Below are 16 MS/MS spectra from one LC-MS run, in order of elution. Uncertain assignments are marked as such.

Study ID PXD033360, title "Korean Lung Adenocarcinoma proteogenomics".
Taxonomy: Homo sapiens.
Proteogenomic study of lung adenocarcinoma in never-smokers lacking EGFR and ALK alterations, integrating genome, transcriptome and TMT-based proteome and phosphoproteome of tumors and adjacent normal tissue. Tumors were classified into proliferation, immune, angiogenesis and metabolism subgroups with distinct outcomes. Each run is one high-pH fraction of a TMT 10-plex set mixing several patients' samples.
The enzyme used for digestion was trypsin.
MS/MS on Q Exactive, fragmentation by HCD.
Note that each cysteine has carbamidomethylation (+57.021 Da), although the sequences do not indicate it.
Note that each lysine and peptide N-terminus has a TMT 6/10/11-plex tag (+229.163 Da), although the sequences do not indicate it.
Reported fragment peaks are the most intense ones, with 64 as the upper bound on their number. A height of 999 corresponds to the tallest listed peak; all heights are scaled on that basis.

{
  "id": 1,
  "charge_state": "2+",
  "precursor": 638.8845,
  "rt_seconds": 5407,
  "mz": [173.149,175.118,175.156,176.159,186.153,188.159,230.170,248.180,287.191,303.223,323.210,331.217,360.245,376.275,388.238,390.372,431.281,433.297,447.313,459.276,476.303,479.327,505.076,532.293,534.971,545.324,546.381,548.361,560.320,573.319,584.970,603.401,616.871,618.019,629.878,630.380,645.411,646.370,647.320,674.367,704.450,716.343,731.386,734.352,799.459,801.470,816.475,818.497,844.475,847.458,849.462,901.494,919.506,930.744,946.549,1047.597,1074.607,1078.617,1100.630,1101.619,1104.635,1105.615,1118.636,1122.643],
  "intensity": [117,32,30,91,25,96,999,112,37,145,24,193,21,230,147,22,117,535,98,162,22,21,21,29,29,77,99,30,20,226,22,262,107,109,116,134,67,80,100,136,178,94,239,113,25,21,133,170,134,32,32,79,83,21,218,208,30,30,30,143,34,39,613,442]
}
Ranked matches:
#1 TGANTGIGK (0.99)
Monoisotopic mass: 1275.7552 Da | Backbone bonds with an ion: 8 of 8 | Measured neutral mass: 1275.754 Da
Ion assignments: y1 (376.275), y2 (433.297), y3 (546.381), y4 (603.401), y5 (704.450), y6 (818.497), y8 (946.549), b1 (331.217), b2 (388.238), b3 (459.276), b4 (573.319), b5 (674.367), b6 (731.386), b7 (844.475), b8 (901.494), y6-17 (801.470), a1 (303.223), a2 (360.245), a3 (431.281), a4 (545.324), a5 (646.370), a7 (816.475), p-18^2 (629.878), cleaved tag (230.170), p-18^2+i (630.380)

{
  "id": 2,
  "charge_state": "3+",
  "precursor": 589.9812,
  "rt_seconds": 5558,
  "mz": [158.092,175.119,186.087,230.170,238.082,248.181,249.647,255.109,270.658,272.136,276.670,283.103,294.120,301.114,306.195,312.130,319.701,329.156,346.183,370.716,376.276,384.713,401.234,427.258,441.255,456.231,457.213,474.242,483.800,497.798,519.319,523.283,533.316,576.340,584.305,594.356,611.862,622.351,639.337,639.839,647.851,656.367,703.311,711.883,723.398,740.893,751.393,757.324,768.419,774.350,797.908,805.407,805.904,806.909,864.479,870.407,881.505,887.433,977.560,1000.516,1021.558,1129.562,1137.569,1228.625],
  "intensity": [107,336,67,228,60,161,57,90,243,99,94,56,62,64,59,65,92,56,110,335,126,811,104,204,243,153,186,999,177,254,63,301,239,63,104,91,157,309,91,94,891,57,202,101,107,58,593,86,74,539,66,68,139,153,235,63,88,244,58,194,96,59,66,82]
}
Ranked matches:
#1 N[Ammonia-loss]GRVEIIANDQGNR (0.55)
#2 something unlisted (0.45)
Measured neutral mass: 1766.922 Da
Ion assignments: y1 (175.119), y3 (346.183), y4 (474.242), y6 (703.311), y7 (774.350), y8 (887.433), y9 (1000.516), y10 (1129.562), y11 (1228.625), b3^2 (270.658), b5 (768.419), b5^2 (384.713), b6 (881.505), b6^2 (441.255), b7^2 (497.798), b8^2 (533.316), b10^2 (647.851), b11^2 (711.883), y1-17 (158.092), y2-17 (272.136), y3-17 (329.156), y4-18 (456.231), y4-17 (457.213), y7-17 (757.324), y8-17 (870.407), b3-17 (523.283), b4-17 (622.351), b5-17 (751.393), b6-17 (864.479), b7-17 (977.560), b10-17^2 (639.337), p-17^3 (584.305), internal-AN (186.087), internal-AND (301.114), internal-EIIA (427.258), cleaved tag (230.170), b10-17^2+i (639.839)

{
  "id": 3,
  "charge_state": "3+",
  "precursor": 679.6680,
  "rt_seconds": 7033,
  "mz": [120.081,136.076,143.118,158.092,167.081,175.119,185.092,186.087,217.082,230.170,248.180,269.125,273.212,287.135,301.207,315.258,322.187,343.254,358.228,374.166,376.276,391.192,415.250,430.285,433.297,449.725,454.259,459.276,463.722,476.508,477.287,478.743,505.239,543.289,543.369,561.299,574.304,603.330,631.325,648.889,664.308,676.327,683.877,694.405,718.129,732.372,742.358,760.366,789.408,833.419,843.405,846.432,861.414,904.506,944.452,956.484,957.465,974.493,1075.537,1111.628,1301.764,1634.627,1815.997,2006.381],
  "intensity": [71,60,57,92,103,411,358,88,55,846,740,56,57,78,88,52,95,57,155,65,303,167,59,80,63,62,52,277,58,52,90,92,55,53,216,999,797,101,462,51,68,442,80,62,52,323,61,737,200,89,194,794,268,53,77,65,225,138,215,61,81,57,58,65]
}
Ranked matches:
#1 AGTDGETTTQGLDGLSER (0.99)
Monoisotopic mass: 2035.9861 Da | Backbone bonds with an ion: 15 of 17 | Source protein: Fructose-bisphosphate aldolase C (ALDOC, P09972) | Protein positions: 117-134 | Measured neutral mass: 2035.982 Da
Ion assignments: y1 (175.119), y3 (391.192), y5 (561.299), y6 (676.327), y7 (789.408), y8 (846.432), y9 (974.493), y10 (1075.537), b1 (301.207), b2 (358.228), b3 (459.276), b4 (574.304), b5 (631.325), b6 (760.366), b7 (861.414), y1-17 (158.092), y2-17 (287.135), y3-17 (374.166), y5-18 (543.289), y9-18 (956.484), y9-17 (957.465), y9-18^2 (478.743), b6-18 (742.358), b7-18 (843.405), b8-18 (944.452), a1 (273.212), a5 (603.330), a6 (732.372), a7 (833.419), internal-QG (186.087), internal-TD (217.082), cleaved tag (230.170)

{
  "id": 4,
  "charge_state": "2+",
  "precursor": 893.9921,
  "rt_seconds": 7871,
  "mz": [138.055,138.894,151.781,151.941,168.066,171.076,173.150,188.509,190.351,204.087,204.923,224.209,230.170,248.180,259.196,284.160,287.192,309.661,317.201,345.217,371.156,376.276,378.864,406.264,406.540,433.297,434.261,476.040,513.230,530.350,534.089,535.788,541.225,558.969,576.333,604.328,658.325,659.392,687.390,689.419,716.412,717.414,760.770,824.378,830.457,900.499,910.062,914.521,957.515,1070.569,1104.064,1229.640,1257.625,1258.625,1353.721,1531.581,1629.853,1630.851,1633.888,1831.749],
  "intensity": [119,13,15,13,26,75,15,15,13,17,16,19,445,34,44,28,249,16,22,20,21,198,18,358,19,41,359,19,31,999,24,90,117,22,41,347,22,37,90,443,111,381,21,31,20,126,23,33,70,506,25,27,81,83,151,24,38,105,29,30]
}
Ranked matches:
#1 GFP[Oxidation]GLP[Oxidation]GPSGEPGK (0.75)
#2 something unlisted (0.25)
Measured neutral mass: 1785.970 Da
Ion assignments: y1 (376.276), y2 (433.297), y3 (530.350), y4 (659.392), y5 (716.412), y7 (900.499), y8 (957.515), y9 (1070.569), y9^2 (535.788), y12 (1353.721), b1 (287.192), b2 (434.261), b4 (604.328), b5 (717.414), b6 (830.457), b11 (1257.625), a1 (259.196), a2 (406.264), a4 (576.333), a5 (689.419), a11 (1229.640), internal-P[Oxidation]G (171.076), internal-P[Oxidation]GL (284.160), internal-PSGE (371.156), internal-P[Oxidation]GPSGE (541.225), cleaved tag (230.170), b11+i (1258.625)

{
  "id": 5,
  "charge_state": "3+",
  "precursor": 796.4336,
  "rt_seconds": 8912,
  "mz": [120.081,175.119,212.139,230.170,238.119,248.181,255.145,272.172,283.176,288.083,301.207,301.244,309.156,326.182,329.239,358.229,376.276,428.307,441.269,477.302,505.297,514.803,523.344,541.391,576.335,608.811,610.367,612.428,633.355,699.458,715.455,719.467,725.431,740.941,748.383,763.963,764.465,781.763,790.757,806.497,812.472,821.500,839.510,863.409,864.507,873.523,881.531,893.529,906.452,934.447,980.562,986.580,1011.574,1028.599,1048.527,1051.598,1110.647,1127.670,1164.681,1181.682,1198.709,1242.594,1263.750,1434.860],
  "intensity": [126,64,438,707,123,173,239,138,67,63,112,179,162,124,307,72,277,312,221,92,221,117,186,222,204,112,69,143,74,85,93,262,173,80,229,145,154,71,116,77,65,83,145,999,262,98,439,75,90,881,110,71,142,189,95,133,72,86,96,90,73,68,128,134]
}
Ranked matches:
#1 AGFAGDDAPRAVFPSIVGRPR selected as M+2 (0.90)
Monoisotopic mass: 2384.2916 Da | Backbone bonds with an ion: 14 of 20 | Measured neutral mass: 2386.279 Da (M+2 peak)
Ion assignments: y1 (175.119), y2 (272.172), y8 (881.531), y8^2 (441.269), y9 (1028.599), y9^2 (514.803), y10 (1127.670), y11 (1198.709), b1 (301.207), b2 (358.229), b3 (505.297), b4 (576.335), b5 (633.355), b6 (748.383), b7 (863.409), b8 (934.447), y2-17 (255.145), y8-17 (864.507), y9-17 (1011.574), y10-17 (1110.647), y11-17 (1181.682), a3 (477.302), a8 (906.452), internal-GDD (288.083), internal-PSIVGR (610.367), F immonium (120.081), cleaved tag (230.170)

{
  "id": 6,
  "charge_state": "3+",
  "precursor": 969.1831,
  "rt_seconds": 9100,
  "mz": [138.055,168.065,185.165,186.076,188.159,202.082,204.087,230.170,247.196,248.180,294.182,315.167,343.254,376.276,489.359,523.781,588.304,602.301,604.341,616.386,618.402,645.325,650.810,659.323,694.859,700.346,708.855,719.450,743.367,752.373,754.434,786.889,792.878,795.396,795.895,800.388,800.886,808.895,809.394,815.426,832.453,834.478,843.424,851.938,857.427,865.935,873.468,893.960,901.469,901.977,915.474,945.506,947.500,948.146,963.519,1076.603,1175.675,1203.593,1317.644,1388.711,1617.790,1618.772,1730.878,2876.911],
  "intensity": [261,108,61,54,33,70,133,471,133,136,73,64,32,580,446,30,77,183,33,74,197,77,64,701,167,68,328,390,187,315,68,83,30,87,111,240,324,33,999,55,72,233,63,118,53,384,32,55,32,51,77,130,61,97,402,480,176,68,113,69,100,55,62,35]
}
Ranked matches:
#1 W[Dioxidation]RVENQENVSNLVIEDTELK (0.85)
#2 something unlisted (0.15)
Monoisotopic mass: 2904.5235 Da | Backbone bonds with an ion: 15 of 19 | Source protein: Adenylyl cyclase-associated protein 1 (CAP1, Q01518) | Protein positions: 329-348 | Measured neutral mass: 2904.527 Da
Ion assignments: y1 (376.276), y2 (489.359), y3 (618.402), y4 (719.450), y5 (834.478), y6 (963.519), y7 (1076.603), y8 (1175.675), b2 (604.341), b4 (832.453), b7 (1203.593), b7^2 (602.301), b8 (1317.644), b8^2 (659.323), b9^2 (708.855), b10^2 (752.373), b11 (1617.790), b11^2 (809.394), b12 (1730.878), b12^2 (865.935), b13^2 (915.474), y6-18 (945.506), b4-17 (815.426), b8-17^2 (650.810), b9-17^2 (700.346), b10-18^2 (743.367), b11-18^2 (800.388), b11-17^2 (800.886), b12-17^2 (857.427), internal-SN (202.082), internal-SNL (315.167), cleaved tag (230.170)

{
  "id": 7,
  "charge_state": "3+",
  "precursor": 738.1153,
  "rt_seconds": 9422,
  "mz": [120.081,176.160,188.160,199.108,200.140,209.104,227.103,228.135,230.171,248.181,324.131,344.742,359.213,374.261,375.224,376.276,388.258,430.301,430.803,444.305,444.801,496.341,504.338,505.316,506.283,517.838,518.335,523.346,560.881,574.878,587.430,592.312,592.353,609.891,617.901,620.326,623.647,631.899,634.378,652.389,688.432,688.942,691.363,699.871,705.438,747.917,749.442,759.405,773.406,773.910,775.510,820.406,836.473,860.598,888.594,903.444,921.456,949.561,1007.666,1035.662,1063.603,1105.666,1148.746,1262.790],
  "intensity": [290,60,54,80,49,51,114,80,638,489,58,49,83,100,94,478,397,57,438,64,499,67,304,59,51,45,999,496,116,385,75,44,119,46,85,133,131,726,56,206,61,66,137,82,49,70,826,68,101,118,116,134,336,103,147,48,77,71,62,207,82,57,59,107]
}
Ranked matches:
#1 KTSIFINLSPEFK selected as M+1 (0.99)
Monoisotopic mass: 2210.3283 Da | Backbone bonds with an ion: 12 of 12 | Source protein: Mucin-5AC (MUC5AC, P98088) | Protein positions: 1017-1029 | Measured neutral mass: 2211.324 Da (M+1 peak)
Ion assignments: y1 (376.276), y2 (523.346), y3 (652.389), y4 (749.442), y4^2 (375.224), y5 (836.473), y6 (949.561), y7 (1063.603), b1 (587.430), b2^2 (344.742), b3 (775.510), b3^2 (388.258), b4 (888.594), b4^2 (444.801), b5 (1035.662), b5^2 (518.335), b6 (1148.746), b6^2 (574.878), b7 (1262.790), b7^2 (631.899), y3-18 (634.378), a4 (860.598), a5 (1007.666), internal-PE-28 (199.108), internal-IN-28 (200.140), internal-PE (227.103), internal-IN (228.135), F immonium (120.081), cleaved tag (230.171)

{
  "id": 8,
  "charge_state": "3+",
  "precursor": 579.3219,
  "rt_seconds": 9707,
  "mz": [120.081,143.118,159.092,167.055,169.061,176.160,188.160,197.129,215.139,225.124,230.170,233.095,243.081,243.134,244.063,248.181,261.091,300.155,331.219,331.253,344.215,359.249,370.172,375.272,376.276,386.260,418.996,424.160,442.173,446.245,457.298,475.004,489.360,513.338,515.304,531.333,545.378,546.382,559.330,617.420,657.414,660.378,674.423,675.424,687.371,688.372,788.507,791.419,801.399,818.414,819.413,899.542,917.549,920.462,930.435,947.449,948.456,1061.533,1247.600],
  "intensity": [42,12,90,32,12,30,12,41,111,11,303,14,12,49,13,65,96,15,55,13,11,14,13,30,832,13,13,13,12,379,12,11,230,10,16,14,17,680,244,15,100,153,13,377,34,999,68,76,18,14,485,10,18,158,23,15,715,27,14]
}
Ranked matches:
#1 TDLEMQ[Deamidated]IEGLK (0.99)
Monoisotopic mass: 1734.9479 Da | Backbone bonds with an ion: 10 of 10 | Measured neutral mass: 1734.944 Da
Ion assignments: y1 (376.276), y2 (489.360), y3 (546.382), y4 (675.424), y5 (788.507), y6 (917.549), b1 (331.219), b2 (446.245), b3 (559.330), b4 (688.372), b5 (819.413), b6 (948.456), b7 (1061.533), b9 (1247.600), y1-17 (359.249), y4-18 (657.414), y6-18 (899.542), b5-18 (801.399), a3 (531.333), a4 (660.378), a5 (791.419), a6 (920.462), internal-LE-28 (215.139), internal-LE-18 (225.124), internal-EM-28 (233.095), internal-EM-18 (243.081), internal-LE (243.134), internal-EM (261.091), internal-IEG (300.155), cleaved tag (230.170)

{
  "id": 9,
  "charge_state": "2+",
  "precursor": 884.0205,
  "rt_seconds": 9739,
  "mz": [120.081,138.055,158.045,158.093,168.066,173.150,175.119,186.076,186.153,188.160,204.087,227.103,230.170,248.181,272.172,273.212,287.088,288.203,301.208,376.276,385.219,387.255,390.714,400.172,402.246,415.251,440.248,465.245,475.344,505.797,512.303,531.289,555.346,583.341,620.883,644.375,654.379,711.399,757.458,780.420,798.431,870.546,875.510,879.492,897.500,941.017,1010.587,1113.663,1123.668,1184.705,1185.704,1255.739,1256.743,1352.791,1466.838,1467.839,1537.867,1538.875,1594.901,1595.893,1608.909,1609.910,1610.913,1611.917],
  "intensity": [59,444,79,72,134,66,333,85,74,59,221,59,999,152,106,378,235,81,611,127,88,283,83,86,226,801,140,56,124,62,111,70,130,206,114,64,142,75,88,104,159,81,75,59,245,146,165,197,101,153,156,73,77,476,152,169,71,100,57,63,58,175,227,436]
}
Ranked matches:
#1 ANPAAGSVILLENLR (0.99)
Monoisotopic mass: 1766.0253 Da | Backbone bonds with an ion: 14 of 14 | Source protein: Phosphoglycerate kinase 1 (PGK1, P00558) | Protein positions: 109-123 | Measured neutral mass: 1766.026 Da
Ion assignments: y1 (175.119), y2 (288.203), y3 (402.246), y4 (531.289), y5 (644.375), y6 (757.458), y7 (870.546), y10 (1113.663), y11 (1184.705), y12 (1255.739), y13 (1352.791), y14 (1466.838), b1 (301.208), b2 (415.251), b3 (512.303), b4 (583.341), b5 (654.379), b6 (711.399), b7 (798.431), b8 (897.500), b9 (1010.587), b10 (1123.668), y1-17 (158.093), y3-17 (385.219), b7-18 (780.420), b8-18 (879.492), a1 (273.212), a2 (387.255), a4 (555.346), p-17^2 (875.510), cleaved tag (230.170), y11+i (1185.704), y12+i (1256.743), y14+i (1467.839)

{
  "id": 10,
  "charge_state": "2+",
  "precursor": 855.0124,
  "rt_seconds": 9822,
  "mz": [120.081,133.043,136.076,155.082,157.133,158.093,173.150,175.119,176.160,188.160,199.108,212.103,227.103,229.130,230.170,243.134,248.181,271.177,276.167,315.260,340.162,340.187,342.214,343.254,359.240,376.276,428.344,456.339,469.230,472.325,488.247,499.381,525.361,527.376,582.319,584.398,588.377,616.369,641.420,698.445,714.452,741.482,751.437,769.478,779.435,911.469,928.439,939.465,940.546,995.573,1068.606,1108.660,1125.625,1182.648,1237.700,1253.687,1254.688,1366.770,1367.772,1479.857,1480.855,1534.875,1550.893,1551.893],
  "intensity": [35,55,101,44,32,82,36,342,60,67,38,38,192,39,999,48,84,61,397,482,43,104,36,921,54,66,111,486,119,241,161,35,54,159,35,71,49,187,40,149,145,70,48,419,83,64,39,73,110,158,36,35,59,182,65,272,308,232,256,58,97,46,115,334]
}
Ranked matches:
#1 LIAGGGAPEIELALR (0.99)
Monoisotopic mass: 1708.0086 Da | Backbone bonds with an ion: 12 of 14 | Source protein: T-complex protein 1 subunit delta (CCT4, P50991) | Protein positions: 421-435 | Measured neutral mass: 1708.010 Da
Ion assignments: y1 (175.119), y3 (359.240), y4 (472.325), y6 (714.452), y8 (940.546), y10 (1068.606), y11 (1125.625), y12 (1182.648), y13 (1253.687), y14 (1366.770), b1 (343.254), b2 (456.339), b3 (527.376), b4 (584.398), b5 (641.420), b6 (698.445), b7 (769.478), b9 (995.573), b10 (1108.660), b11 (1237.700), y1-17 (158.093), y2-17 (271.177), y3-17 (342.214), a1 (315.260), a2 (428.344), a3 (499.381), a7 (741.482), internal-PE-28 (199.108), internal-PE (227.103), internal-EI (243.134), internal-PEI (340.187), internal-PEIE (469.230), cleaved tag (230.170), y13+i (1254.688), y14+i (1367.772)

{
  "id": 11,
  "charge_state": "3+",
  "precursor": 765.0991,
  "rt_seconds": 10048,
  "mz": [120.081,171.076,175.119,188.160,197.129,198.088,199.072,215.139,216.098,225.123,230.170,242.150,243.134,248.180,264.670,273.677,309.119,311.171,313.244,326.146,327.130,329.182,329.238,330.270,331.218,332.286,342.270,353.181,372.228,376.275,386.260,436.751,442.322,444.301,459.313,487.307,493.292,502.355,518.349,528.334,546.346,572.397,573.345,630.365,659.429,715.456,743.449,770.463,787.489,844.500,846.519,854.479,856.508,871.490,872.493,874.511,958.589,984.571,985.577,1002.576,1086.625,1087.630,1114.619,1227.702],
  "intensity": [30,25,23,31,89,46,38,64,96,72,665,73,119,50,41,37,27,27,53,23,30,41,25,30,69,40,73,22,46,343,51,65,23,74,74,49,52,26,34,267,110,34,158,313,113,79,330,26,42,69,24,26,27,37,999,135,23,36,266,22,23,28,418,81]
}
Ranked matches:
#1 TLQ[Deamidated]GLEIELQSQLSM[Oxidation]K (0.80)
#2 TIQ[Deamidated]GLEIELQSQLSM[Oxidation]K (0.15)
These differ only by I and L, which have the same mass.
Measured neutral mass: 2292.275 Da
Ion assignments under the best match: y1 (376.275), b1 (331.218), b2 (444.301), b3 (573.345), b4 (630.365), b5 (743.449), b6 (872.493), b7 (985.577), b8 (1114.619), b9 (1227.702), y2-64 (459.313), y3-64 (546.346), y4-64 (659.429), y5-64 (787.489), y7-64 (1002.576), b6-18 (854.479), a5 (715.456), a6 (844.500), a8 (1086.625), internal-QS-18 (198.088), internal-LQ[Deamidated]-28 (215.139), internal-QS (216.098), internal-LQ (242.150), internal-LQ[Deamidated] (243.134), internal-LQS-18 (311.171), internal-LQS (329.182), cleaved tag (230.170), a8+i (1087.630)

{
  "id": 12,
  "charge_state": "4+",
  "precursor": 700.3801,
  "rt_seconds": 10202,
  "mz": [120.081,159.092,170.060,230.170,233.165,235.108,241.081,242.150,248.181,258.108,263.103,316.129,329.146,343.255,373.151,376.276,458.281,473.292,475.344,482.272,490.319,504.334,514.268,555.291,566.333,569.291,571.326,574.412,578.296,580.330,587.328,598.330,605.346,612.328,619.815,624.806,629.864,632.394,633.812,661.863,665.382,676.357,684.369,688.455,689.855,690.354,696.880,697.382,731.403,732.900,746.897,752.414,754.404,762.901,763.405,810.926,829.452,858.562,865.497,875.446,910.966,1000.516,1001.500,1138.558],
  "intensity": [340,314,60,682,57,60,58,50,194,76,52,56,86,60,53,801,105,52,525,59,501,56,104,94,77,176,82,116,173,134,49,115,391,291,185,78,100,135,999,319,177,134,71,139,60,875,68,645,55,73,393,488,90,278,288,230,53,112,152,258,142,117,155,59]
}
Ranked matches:
#1 IDQ[Deamidated]LEGDHQLIQEALIFDNK (0.98)
Monoisotopic mass: 2797.4904 Da | Backbone bonds with an ion: 17 of 19 | Source protein: Alpha-actinin-1 (ACTN1, P12814) | Protein positions: 685-704 | Measured neutral mass: 2797.491 Da
Ion assignments: y1 (376.276), y2 (490.319), y3 (605.346), y4 (752.414), y5 (865.497), b1 (343.255), b2 (458.281), b3 (587.328), b5 (829.452), b7 (1001.500), b8 (1138.558), b9^2 (633.812), b10^2 (690.354), b11^2 (746.897), b12^2 (810.926), b13^2 (875.446), b14^2 (910.966), y2-17 (473.292), b9-18^2 (624.806), internal-FD-28 (235.108), internal-QL (242.150), internal-QE (258.108), internal-FD (263.103), internal-QEA (329.146), F immonium (120.081), cleaved tag (230.170)

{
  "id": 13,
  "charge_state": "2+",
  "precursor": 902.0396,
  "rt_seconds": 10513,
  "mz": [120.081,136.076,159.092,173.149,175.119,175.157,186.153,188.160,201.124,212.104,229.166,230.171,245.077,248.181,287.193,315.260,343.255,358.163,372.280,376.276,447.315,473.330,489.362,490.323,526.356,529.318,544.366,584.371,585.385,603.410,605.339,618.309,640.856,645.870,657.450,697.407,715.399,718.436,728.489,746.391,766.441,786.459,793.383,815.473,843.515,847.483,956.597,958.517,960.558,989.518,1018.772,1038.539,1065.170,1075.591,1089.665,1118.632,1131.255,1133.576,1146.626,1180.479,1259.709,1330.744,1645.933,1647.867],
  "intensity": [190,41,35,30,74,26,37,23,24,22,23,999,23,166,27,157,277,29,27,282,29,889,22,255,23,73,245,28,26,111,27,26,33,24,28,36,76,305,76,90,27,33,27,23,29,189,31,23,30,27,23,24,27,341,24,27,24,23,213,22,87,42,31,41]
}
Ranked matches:
#1 IFIDELDAIAPK (0.99)
Monoisotopic mass: 1802.0595 Da | Backbone bonds with an ion: 11 of 11 | Source protein: Transitional endoplasmic reticulum ATPase (VCP, P55072) | Protein positions: 301-312 | Measured neutral mass: 1802.065 Da
Ion assignments: y1 (376.276), y2 (473.330), y3 (544.366), y4 (657.450), y5 (728.489), y6 (843.515), y7 (956.597), b1 (343.255), b2 (490.323), b3 (603.410), b4 (718.436), b5 (847.483), b6 (960.558), b7 (1075.591), b8 (1146.626), b9 (1259.709), b10 (1330.744), y3-18 (526.356), a1 (315.260), a8 (1118.632), internal-DE (245.077), internal-IDE (358.163), F immonium (120.081), cleaved tag (230.171)

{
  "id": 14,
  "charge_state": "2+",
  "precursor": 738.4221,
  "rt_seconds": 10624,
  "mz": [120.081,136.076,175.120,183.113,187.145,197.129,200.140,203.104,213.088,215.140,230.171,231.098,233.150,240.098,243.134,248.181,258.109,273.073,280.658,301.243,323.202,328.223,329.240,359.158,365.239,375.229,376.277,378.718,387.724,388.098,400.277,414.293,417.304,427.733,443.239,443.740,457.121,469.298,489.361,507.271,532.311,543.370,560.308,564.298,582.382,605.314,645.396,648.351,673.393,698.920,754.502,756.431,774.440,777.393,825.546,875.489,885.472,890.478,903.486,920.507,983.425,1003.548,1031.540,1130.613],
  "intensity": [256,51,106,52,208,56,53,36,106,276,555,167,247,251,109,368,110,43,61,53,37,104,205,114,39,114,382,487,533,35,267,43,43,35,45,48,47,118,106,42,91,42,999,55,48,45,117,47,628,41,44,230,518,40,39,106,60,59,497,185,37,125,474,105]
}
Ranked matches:
#1 VACITEQVLTL (0.99)
Monoisotopic mass: 1474.8268 Da | Backbone bonds with an ion: 9 of 10 | Source protein: Dolichyl-diphosphooligosaccharide--protein glycosyltransferase subunit 1 (RPN1, P04843) | Protein positions: 475-485 | Measured neutral mass: 1474.830 Da
Ion assignments: y2 (233.150), b1 (329.240), b2 (400.277), b3 (560.308), b4 (673.393), b5 (774.440), b6 (903.486), b7 (1031.540), b8 (1130.613), y2-18 (215.140), y3-18 (328.223), b5-18 (756.431), b6-18 (885.472), a1 (301.243), a3 (532.311), a4 (645.396), a6 (875.489), a7 (1003.548), internal-TE-28 (203.104), internal-TE-18 (213.088), internal-TE (231.098), internal-EQ-18 (240.098), internal-EQ (258.109), internal-TEQ (359.158), cleaved tag (230.171)

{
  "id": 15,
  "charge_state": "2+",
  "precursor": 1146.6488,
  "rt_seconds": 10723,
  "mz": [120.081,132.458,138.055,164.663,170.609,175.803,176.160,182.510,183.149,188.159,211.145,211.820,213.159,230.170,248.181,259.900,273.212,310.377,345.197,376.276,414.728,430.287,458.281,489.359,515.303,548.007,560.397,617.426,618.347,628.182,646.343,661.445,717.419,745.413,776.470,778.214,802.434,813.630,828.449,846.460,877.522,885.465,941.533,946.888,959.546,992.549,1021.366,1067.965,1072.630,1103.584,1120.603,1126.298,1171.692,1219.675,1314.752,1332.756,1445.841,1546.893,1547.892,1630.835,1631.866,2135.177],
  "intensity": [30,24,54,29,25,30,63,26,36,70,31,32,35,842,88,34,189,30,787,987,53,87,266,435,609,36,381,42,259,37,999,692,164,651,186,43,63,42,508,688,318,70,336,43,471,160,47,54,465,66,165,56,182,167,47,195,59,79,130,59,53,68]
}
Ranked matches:
#1 DLGMVTILVQDTDTALK selected as M+1 (0.99)
Monoisotopic mass: 2290.2860 Da | Backbone bonds with an ion: 16 of 16 | Source protein: Bifunctional epoxide hydrolase 2 (EPHX2, P34913) | Protein positions: 195-211 | Measured neutral mass: 2291.283 Da (M+1 peak)
Ion assignments: y1 (376.276), y2 (489.359), y3 (560.397), y4 (661.445), y5 (776.470), y6 (877.522), y7 (992.549), y8 (1120.603), y9 (1219.675), y10 (1332.756), y11 (1445.841), y12 (1546.893), b1 (345.197), b2 (458.281), b3 (515.303), b4 (646.343), b5 (745.413), b6 (846.460), b7 (959.546), b8 (1072.630), b9 (1171.692), y8-17 (1103.584), y10-18 (1314.752), b6-18 (828.449), b7-18 (941.533), a2 (430.287), a4 (618.347), a5 (717.419), internal-LV (213.159), cleaved tag (230.170), y12+i (1547.892)

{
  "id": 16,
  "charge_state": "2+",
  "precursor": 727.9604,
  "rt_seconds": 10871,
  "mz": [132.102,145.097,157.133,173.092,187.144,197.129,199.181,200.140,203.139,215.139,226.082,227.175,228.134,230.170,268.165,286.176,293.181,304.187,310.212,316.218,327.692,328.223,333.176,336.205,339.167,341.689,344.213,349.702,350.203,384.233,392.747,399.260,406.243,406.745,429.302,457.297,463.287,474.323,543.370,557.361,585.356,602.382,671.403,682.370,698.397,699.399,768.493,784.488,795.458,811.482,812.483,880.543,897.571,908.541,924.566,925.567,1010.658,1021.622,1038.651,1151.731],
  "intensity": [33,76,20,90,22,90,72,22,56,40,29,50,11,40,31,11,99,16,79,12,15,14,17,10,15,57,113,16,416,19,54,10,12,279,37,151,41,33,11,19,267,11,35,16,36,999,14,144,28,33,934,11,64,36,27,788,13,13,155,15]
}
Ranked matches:
#1 NLQNLLILTAI (0.99)
Monoisotopic mass: 1453.9071 Da | Backbone bonds with an ion: 10 of 10 | Measured neutral mass: 1453.906 Da
Ion assignments: y1 (132.102), y2 (203.139), y3 (304.187), b1 (344.213), b2 (457.297), b3 (585.356), b4 (699.399), b5 (812.483), b6 (925.567), b7 (1038.651), b8 (1151.731), y3-18 (286.176), y4-18 (399.260), b4-17 (682.370), b5-17 (795.458), b6-17 (908.541), b7-17 (1021.622), a1 (316.218), a2 (429.302), a3 (557.361), a4 (671.403), a5 (784.488), a6 (897.571), a7 (1010.658), internal-TA-28 (145.097), internal-TA (173.092), internal-LT-28 (187.144), internal-LT-18 (197.129), internal-LL-28 (199.181), internal-NL-28 (200.140), internal-LT (215.139), internal-LL (227.175), internal-NL (228.134), internal-ILT-18 (310.212), internal-ILT (328.223), cleaved tag (230.170)